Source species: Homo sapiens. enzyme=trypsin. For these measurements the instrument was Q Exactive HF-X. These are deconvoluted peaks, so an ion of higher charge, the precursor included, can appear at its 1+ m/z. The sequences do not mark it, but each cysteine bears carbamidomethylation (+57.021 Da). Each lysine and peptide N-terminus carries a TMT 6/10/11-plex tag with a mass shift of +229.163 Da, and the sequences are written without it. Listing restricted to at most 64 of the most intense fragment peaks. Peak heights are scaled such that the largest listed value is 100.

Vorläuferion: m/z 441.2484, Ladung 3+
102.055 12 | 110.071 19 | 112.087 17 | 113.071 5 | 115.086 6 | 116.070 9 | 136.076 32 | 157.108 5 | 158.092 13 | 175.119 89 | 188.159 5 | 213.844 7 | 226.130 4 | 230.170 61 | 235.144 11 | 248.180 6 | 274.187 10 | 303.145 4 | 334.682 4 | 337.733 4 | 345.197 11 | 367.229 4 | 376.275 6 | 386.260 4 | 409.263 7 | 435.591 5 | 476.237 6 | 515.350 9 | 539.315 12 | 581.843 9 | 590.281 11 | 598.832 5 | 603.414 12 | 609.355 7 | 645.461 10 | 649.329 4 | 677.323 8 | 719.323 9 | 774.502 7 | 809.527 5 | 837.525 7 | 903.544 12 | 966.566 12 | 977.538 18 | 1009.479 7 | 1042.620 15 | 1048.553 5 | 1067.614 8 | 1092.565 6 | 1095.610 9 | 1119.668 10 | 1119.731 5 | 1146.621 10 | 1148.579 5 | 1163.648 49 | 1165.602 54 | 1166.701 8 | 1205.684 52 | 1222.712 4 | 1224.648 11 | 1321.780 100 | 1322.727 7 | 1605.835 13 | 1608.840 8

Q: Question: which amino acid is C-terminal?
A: R, arginine.

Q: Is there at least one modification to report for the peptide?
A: No, none to report.

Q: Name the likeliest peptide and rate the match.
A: DMNEAKR
Probability: 95%
Close rivals: nothing close

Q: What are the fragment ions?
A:
175.119: y1
603.414: y3
977.538: y6
345.197: b1
476.237: b2
590.281: b3
719.323: b4
157.108: y1-H2O
158.092: y1-NH3
515.350: y2-NH3
102.055: imm. E
112.087: imm. R-NH3
230.170: whole tag